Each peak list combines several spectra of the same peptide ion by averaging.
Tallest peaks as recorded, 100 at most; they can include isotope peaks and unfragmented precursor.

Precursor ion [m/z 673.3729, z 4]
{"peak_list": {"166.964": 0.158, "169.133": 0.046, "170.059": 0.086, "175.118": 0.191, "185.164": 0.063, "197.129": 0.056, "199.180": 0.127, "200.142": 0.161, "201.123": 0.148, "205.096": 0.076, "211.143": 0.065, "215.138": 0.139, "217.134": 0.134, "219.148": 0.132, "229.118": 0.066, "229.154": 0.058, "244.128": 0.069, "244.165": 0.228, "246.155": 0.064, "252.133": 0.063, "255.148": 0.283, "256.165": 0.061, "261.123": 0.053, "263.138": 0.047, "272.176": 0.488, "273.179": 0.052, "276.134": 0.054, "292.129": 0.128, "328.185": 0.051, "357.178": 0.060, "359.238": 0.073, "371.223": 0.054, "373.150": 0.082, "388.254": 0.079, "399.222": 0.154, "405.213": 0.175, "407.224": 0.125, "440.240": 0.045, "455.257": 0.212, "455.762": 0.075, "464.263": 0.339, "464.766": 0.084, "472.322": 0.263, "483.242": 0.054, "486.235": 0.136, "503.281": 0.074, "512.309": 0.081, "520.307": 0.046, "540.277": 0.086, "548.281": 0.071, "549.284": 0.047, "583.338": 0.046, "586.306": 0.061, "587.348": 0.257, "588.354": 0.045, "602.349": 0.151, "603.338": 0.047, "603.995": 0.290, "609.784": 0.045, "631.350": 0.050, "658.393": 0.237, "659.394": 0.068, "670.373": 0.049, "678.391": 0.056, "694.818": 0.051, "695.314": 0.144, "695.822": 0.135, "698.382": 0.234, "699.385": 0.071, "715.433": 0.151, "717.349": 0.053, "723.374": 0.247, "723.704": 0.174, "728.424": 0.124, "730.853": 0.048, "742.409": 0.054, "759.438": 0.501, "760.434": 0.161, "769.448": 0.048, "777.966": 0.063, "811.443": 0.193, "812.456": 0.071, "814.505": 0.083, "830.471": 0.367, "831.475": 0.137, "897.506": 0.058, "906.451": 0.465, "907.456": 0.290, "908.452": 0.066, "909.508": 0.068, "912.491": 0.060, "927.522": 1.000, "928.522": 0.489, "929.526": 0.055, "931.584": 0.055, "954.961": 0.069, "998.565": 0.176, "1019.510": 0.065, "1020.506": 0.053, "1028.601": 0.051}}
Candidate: M(ox)GHIELGKWADLVILAPATADLIAR (65%); MGHIELGKW(ox)ADLVILAPATADLIAR (20%); something else (15%)
Source protein: Coenzyme A biosynthesis bifunctional protein CoaBC (coaBC, P0ABQ0); Position in protein: 73-97; Protein's organism: Escherichia coli
Peak assignments for the first candidate: y1+ at 175.118, ATA internal at 244.128, y2+ at 246.155, DLV internal at 328.185, y3+ at 359.238, WAD internal at 373.150, ADLV internal at 399.222, y8-NH3++ at 407.224, y9-H2O++ at 455.257, y9-H2O++ 13C at 455.762, y9++ at 464.263, y9++ 13C at 464.766, y4+ at 472.322, WADL internal at 486.235, y5+ at 587.348, y5+ 13C at 588.354, y6+ at 658.393, y6+ 13C at 659.394, y7-NH3+ at 742.409, y7+ at 759.438, y7+ 13C at 760.434, y8-H2O+ at 812.456, y8+ at 830.471, y8+ 13C at 831.475, y9-H2O+ at 909.508, y9+ at 927.522, y9+ 13C at 928.522, y9+ 13C2 at 929.526, y10+ at 998.565

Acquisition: Derived from Escherichia coli. MS/MS fragmentation: HCD.